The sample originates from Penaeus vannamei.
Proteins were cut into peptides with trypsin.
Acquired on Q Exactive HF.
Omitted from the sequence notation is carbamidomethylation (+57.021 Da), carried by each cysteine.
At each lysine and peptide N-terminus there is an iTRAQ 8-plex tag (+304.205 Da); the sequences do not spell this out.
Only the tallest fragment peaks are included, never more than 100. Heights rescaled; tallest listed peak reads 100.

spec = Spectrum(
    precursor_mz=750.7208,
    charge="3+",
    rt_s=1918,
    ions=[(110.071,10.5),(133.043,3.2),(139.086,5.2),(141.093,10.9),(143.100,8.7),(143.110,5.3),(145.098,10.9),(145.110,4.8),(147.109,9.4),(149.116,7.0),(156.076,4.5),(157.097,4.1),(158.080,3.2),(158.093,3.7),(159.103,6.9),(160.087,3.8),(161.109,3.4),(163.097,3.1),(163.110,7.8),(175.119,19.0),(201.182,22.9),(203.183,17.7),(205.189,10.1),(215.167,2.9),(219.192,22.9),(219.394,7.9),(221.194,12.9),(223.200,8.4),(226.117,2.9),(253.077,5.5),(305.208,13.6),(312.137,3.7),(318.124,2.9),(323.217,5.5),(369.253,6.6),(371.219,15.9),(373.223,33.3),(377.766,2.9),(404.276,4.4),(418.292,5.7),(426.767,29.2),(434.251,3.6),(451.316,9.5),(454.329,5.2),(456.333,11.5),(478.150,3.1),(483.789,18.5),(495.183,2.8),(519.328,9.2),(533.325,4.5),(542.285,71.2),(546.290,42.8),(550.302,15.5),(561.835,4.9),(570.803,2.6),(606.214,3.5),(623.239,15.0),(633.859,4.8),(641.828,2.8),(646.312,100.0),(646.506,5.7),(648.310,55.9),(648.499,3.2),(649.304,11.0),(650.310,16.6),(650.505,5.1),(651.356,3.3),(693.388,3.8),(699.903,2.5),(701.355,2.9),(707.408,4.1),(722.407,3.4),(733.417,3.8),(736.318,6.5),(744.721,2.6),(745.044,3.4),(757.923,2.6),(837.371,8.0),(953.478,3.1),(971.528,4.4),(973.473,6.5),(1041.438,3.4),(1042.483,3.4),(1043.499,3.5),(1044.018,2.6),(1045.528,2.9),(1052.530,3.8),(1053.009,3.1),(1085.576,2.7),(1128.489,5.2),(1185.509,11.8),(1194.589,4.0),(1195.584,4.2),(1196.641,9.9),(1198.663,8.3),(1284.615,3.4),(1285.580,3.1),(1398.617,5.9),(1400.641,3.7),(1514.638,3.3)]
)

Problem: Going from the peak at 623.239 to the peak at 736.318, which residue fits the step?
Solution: The residue mass of leucine or isoleucine (L/I) is 113.084, which matches the gap of 113.079.

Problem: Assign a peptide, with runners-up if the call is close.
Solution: KDNVGSGFTIGACCR - 0.99

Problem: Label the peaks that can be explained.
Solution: 133.04: imm. C(cam); 158.09: y_1-NH3; 175.12: y_1; 318.12: y_2-NH3; 369.25: b_1(2+); 426.77: b_2(2+); 478.15: y_3-NH3; 483.79: b_3(2+); 495.18: y_3; 533.33: b_4(2+); 561.84: b_5(2+); 606.21: y_5-NH3; 623.24: y_5; 633.86: b_7(2+); 707.41: b_8(2+); 736.32: y_6; 744.72: precursor-H2O(3+); 745.04: precursor-NH3(3+); 757.92: b_9(2+); 837.37: y_7; 1041.44: y_9; 1128.49: y_10; 1185.51: y_11; 1398.62: y_13

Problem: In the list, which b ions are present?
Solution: b1, b2, b3, b4, b5, b7, b8 and b9.

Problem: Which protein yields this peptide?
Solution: Patched (C7M84_009793, A0A423UAB6), residues 59 to 73.